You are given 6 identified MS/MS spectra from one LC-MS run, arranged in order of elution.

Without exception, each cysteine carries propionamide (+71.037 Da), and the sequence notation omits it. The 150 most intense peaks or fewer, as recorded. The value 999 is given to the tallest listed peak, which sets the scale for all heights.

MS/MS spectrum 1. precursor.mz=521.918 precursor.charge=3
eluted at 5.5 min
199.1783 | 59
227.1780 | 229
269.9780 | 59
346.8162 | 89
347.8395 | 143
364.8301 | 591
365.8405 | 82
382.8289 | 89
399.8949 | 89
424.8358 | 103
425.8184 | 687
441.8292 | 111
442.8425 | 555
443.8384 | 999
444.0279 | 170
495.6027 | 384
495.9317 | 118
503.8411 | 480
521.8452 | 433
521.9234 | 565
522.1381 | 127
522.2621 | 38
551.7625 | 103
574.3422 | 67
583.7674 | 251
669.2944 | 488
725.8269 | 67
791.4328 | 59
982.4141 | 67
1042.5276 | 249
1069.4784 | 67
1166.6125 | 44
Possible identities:
1) LLGNPSNDDM(+15.99)TSKR [0.90]
Annotated peaks:
- 521.9234: precursor^3
- 669.2944: y(12)^2
- 583.7674: y(10)^2
- 227.1780: b(2)
- 551.7625: y(10)-64^2
- 725.8269: y(13)^2
- 982.4141: y(8)
- 1069.4784: y(9)
- 199.1783: a(2)
- 522.2621: precursor^3+i

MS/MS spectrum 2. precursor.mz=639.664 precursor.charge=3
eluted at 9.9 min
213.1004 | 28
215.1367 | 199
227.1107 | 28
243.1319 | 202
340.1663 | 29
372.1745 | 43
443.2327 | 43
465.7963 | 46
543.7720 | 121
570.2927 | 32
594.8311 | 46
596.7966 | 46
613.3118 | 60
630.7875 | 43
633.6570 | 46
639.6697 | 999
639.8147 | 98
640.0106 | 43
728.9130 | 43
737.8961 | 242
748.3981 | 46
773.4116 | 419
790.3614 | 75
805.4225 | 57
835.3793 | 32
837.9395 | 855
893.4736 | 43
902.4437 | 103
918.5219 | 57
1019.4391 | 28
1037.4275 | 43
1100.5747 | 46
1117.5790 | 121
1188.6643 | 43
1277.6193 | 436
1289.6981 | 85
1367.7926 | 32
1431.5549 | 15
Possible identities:
1) LEEAGGATAAQIEMNKKR [0.90]
Annotated peaks:
- 639.6697: precursor^3
- 837.9395: y(16)^2
- 773.4116: y(15)^2
- 737.8961: y(14)^2
- 243.1319: b(2)
- 215.1367: a(2)
- 902.4437: y(17)^2
- 1289.6981: y(11)
- 918.5219: y(7)
- 805.4225: y(6)
- 594.8311: y(10)^2
- 633.6570: precursor-18^3
- 1100.5747: y(9)-17
- 372.1745: b(3)
- 1188.6643: y(10)

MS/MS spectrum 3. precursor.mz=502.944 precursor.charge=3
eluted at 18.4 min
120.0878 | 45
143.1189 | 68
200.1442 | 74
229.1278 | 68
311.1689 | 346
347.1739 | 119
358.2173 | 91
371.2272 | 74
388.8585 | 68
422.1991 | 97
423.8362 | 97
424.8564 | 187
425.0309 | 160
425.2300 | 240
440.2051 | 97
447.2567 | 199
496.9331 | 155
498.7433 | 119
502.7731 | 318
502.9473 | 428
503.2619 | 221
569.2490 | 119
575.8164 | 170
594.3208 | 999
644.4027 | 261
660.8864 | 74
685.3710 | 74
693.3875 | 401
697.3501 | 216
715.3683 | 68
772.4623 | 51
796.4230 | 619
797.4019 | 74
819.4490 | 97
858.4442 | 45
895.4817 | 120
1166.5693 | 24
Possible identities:
1) EGGITEKVVFAQTK [0.90]
Annotated peaks:
- 594.3208: y(5)
- 796.4230: b(8)-18
- 693.3875: y(6)
- 697.3501: b(7)-18
- 447.2567: y(4)
- 575.8164: y(10)^2
- 496.9331: precursor-18^3
- 895.4817: b(9)-18
- 569.2490: b(6)-18
- 440.2051: b(5)-18
- 660.8864: y(12)^2
- 797.4019: b(8)-17
- 715.3683: b(7)

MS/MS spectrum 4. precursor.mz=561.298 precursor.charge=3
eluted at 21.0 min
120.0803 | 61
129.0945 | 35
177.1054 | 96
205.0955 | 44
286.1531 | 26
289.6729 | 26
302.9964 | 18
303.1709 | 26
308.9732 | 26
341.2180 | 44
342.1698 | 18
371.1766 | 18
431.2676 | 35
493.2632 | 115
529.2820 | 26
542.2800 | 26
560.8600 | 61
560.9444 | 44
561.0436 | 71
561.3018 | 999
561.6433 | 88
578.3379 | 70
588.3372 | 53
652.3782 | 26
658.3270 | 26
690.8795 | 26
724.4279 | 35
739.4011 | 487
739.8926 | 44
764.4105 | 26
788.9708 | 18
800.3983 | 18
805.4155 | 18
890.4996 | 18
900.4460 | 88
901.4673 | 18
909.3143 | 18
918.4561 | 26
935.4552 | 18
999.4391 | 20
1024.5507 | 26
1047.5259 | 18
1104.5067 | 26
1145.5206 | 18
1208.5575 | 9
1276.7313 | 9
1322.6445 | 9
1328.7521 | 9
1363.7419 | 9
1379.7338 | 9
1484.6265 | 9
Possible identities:
1) GFPSRIPYADFKQR [0.90]
Annotated peaks:
- 561.3018: precursor^3
- 739.4011: y(12)^2
- 177.1054: a(2)
- 578.3379: y(4)
- 120.0803: imm. F
- 205.0955: b(2)
- 431.2676: y(3)
- 286.1531: y(2)-17
- 289.6729: y(4)^2
- 690.8795: y(11)^2
- 764.4105: y(6)
- 371.1766: b(4)-18
- 901.4673: b(8)-17
- 1379.7338: b(12)

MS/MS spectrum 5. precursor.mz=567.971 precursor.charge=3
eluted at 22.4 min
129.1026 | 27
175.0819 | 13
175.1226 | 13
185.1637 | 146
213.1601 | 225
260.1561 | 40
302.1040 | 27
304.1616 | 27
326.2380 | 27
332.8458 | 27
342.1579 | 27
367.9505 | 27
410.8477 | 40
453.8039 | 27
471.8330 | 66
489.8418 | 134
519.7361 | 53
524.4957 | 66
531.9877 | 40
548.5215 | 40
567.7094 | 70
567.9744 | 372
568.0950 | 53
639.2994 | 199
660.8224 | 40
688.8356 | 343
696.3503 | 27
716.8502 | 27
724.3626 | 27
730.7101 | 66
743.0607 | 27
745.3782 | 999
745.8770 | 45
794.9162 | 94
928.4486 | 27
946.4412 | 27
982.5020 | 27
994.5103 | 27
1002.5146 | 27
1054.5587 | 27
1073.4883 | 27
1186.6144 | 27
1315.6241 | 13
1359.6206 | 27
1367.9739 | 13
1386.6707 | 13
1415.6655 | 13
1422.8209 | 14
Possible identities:
1) LVIVESELERTEER [0.90]
Annotated peaks:
- 745.3782: y(12)^2
- 567.9744: precursor^3
- 688.8356: y(11)^2
- 213.1601: b(2)
- 639.2994: y(10)^2
- 185.1637: a(2)
- 794.9162: y(13)^2
- 745.8770: y(12)^2+i
- 304.1616: y(2)

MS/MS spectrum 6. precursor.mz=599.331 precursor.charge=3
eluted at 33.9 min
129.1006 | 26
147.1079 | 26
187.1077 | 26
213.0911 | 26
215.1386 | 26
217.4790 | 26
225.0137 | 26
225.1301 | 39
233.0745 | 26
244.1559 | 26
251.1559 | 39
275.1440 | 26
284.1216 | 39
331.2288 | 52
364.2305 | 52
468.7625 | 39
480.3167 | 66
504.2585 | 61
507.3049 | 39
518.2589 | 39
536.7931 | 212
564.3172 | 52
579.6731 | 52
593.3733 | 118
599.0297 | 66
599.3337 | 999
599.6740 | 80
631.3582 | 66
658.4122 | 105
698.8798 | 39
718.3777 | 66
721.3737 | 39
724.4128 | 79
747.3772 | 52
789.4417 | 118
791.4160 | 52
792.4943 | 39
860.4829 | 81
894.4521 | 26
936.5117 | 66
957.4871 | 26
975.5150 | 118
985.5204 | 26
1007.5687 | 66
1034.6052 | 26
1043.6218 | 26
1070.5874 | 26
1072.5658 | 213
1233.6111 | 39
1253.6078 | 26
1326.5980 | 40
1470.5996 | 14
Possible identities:
1) TKIHIMPDAMDVLLAK [0.99]
Annotated peaks:
- 1072.5658: y(10)
- 536.7931: y(10)^2
- 593.3733: b(5)
- 789.4417: y(7)
- 975.5150: y(9)
- 658.4122: y(6)
- 860.4829: y(8)
- 724.4128: b(6)
- 718.3777: y(13)-18^2
- 936.5117: b(8)
- 504.2585: b(9)^2
- 331.2288: y(3)
- 364.2305: internal IHI
- 284.1216: internal PDA
- 129.1006: y(1)-18
- 957.4871: y(9)-18
- 1253.6078: b(11)

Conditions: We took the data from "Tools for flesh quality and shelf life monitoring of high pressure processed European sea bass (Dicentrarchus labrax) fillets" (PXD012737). Sample species: Dicentrarchus labrax. Recorded for this sample: run type: pooled QC. Digestion protease: trypsin. The mass spectrometer used for acquisition was TripleTOF 5600.